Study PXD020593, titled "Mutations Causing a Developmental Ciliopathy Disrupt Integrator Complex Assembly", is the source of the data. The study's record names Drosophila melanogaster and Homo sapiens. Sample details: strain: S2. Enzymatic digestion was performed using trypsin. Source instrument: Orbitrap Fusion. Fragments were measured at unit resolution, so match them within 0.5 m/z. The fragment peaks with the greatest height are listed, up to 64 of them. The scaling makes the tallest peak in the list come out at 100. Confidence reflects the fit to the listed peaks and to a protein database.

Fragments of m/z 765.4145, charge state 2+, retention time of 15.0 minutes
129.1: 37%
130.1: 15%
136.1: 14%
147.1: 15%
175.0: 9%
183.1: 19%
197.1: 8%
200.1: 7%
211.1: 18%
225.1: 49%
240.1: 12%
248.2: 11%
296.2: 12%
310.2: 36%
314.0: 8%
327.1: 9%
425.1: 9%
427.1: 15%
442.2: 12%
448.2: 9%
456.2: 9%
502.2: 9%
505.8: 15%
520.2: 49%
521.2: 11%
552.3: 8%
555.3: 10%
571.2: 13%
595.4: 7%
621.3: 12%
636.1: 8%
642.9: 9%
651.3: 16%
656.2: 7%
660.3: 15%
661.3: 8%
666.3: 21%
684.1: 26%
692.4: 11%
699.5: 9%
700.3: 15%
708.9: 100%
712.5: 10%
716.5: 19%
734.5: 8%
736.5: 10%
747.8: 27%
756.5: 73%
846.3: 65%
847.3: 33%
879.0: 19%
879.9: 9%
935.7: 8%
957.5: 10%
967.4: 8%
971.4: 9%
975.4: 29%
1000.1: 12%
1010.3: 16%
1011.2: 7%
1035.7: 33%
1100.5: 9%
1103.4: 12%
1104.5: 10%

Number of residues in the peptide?
A total of 13 residues.

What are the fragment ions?
129.1 y1-H2O, 136.1 immonium Y, 147.1 y1, 183.1 a2, 211.1 b2, 310.2 y2, 427.1 b4, 502.2 y4-H2O, 505.8 b9++, 520.2 y4, 521.2 y4 isotope, 552.3 y9++, 555.3 b5, 621.3 y5, 656.2 a6, 660.3 y11++, 666.3 b6-H2O, 692.4 b12++, 708.9 y12++, 756.5 parent-H2O++, 846.3 y7, 847.3 y7 isotope, 957.5 y8-H2O, 975.4 y8, 1010.3 b9, 1011.2 b9 isotope, 1103.4 y9, 1104.5 y9 isotope

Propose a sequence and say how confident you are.
LPSEKEPQTPLYK
Estimated probability: 99%

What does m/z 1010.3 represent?
At m/z 1010.3: b9, corresponding to the first 9 residues (LPSEKEPQT), charge 1+.

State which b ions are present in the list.
b2, b4, b5, b9 and b12.

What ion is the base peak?
That peak, m/z 708.9, is y12++: the last 12 residues (PSEKEPQTPLYK), charge 2+.

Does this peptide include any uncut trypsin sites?
1 missed: after K5.